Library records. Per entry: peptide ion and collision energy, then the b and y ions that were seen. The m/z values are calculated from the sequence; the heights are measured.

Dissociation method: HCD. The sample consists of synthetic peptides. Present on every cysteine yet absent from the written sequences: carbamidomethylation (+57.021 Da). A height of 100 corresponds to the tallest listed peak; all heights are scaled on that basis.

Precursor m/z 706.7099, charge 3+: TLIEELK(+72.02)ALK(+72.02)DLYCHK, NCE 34
147.113  14 [y1]
215.139  100 [b2]
284.172  20 [y2]
328.223  7 [b3]
457.266  5 [b4]

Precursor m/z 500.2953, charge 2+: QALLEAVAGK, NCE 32
147.113  47 [y1]
200.103  41 [b2]
204.134  49 [y2]
275.171  92 [y3]
313.187  15 [b3]
344.205  10 [y7 2+]
374.240  25 [y4]
400.747  4 [y8 2+]
445.277  44 [y5]
574.320  100 [y6]
687.404  85 [y7]
725.419  3 [b7]
800.488  36 [y8]
853.478  9 [b9]
871.525  15 [y9]

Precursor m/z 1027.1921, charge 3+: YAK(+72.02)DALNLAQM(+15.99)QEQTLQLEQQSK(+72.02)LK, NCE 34
147.113  56 [y1]
260.197  51 [y2]
435.224  28 [b3]
547.345  69 [y4]
550.251  38 [b4]
675.404  45 [y5]
803.462  52 [y6]
932.505  100 [y7]
961.499  28 [b8]
1032.536  38 [b9]
1045.589  69 [y8]
1173.647  66 [y9]
1286.731  53 [y10]